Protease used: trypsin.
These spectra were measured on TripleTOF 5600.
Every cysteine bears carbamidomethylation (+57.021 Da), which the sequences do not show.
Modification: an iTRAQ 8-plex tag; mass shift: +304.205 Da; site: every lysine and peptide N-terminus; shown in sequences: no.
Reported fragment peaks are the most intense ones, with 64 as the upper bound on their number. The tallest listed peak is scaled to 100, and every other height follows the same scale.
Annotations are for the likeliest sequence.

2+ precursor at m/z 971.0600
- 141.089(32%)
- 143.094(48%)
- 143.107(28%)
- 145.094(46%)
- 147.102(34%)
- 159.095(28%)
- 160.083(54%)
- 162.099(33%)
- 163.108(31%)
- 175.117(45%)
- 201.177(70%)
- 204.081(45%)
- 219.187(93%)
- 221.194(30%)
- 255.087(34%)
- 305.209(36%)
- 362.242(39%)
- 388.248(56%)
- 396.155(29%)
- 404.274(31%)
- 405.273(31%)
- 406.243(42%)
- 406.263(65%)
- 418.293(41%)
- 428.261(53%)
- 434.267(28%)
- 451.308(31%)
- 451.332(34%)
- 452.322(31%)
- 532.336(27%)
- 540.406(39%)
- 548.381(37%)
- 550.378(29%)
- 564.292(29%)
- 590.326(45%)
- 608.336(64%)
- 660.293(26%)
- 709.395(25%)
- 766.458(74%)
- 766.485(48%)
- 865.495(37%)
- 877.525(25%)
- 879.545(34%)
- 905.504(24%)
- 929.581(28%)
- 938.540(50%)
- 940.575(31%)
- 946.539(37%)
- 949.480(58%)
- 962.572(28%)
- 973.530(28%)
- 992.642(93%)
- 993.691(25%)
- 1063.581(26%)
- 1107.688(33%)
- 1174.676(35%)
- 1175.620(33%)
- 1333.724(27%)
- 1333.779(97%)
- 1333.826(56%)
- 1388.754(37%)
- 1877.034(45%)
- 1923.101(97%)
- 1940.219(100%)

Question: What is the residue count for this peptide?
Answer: The peptide is 14 residues long.

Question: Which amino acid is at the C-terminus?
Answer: Arginine, R.

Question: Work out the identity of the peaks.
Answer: y1 at 175.117; b1 at 406.263; y4 at 428.261; b2-H2O at 590.326; b2 at 608.336; y7 at 766.458; y8 at 879.545; y9 at 992.642; b7 at 1175.620; y12 at 1333.724

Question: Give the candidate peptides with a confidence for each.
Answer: TW[Oxidation]PEDILPLQPVGR (good)

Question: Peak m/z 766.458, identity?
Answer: m/z 766.458 is labelled y7, which refers to the last 7 residues (PLQPVGR), charge 1+.

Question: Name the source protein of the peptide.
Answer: Catalase (Ahy_A07g034852, A0A445CCX1), residues 292 to 305; it is shared, with other genes numbering 1.